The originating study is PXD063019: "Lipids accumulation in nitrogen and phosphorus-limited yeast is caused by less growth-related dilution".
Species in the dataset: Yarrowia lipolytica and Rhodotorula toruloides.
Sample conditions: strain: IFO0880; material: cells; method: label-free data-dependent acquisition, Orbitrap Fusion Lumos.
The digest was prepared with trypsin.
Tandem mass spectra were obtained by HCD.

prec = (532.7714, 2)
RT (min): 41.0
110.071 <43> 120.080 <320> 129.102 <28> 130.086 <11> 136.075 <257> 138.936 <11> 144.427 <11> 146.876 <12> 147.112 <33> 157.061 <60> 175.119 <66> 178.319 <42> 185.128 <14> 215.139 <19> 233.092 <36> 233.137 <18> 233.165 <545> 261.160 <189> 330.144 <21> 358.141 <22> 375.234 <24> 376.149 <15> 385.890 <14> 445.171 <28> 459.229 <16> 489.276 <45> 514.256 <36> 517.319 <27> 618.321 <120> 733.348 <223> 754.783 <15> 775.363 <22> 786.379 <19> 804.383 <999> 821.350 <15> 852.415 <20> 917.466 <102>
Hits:
  FLADENSIR	0.99
PTMs: none
Elemental formula: C46H73N13O16
Theoretical neutral mass: 1063.5298 Da
Explained intensity: 76%
Peak identities:
804.383 y7
233.165 a2
120.080 immonium F
733.348 y6
261.160 b2
618.321 y5
917.466 y8
175.119 y1
489.276 y4
375.234 y3
786.379 y7-18
185.128 int LA